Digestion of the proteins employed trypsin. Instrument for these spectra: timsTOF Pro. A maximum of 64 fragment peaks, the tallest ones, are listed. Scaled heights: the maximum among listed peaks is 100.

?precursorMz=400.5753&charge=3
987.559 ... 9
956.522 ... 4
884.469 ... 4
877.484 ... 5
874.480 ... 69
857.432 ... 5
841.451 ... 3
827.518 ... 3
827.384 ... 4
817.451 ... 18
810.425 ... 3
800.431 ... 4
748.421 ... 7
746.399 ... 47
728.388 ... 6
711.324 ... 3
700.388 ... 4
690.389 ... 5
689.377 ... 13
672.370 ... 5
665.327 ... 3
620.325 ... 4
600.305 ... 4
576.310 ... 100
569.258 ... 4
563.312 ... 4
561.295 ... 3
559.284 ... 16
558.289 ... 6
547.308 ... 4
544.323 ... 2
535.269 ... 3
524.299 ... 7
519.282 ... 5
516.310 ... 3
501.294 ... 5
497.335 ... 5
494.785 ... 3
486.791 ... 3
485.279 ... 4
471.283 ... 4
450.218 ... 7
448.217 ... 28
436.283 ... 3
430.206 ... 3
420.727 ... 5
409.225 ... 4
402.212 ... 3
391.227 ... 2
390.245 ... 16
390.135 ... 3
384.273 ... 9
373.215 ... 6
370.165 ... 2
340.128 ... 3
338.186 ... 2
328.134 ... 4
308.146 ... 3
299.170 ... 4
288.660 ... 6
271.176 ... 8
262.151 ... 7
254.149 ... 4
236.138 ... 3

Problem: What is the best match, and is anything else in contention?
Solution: VIIGAGIGESRK - secure, 99%

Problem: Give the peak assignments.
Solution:
ion	m/z
y3	390.245
y4	519.282
y5	576.310
y5++	288.660
y8	817.451
y8++	409.225
y9	874.480
y10	987.559
y3-NH3	373.215
y5-H2O	558.289
y5-NH3	559.284
y6-NH3	672.370
y8-NH3	800.431
y9-NH3	857.432
y10-H2O++	485.279
int. IGAG	299.170
int. GESR	430.206

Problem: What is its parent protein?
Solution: Long-chain fatty acid transport protein (SAMN05444388_101530, A0A1M5GR50), residues 264 to 275.

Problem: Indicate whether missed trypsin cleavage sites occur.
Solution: Uncut after R11; total 1.